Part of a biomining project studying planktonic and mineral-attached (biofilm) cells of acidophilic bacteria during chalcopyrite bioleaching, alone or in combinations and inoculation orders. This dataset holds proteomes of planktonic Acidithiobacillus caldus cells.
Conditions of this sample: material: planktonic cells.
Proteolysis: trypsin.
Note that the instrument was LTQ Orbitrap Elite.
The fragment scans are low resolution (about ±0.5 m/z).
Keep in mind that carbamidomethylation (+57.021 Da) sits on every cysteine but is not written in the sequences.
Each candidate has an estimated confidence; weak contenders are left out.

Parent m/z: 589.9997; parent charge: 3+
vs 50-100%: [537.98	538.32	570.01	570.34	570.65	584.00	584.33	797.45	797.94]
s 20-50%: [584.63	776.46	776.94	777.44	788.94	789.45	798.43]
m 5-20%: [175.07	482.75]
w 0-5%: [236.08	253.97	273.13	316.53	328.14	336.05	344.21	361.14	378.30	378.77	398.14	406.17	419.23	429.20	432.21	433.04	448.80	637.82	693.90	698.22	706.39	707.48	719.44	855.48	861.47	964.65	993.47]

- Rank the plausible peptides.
  #1 RPQRVTSALAGHYRR	99%

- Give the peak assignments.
  175.07 (y1), 316.53 (y4++), 448.80 (b8++), 538.32 (b4), 584.33 (parent-H2O+++), 637.82 (b12++), 693.90 (y12++), 719.44 (b13++), 797.45 (b14++), 855.48 (y7-NH3)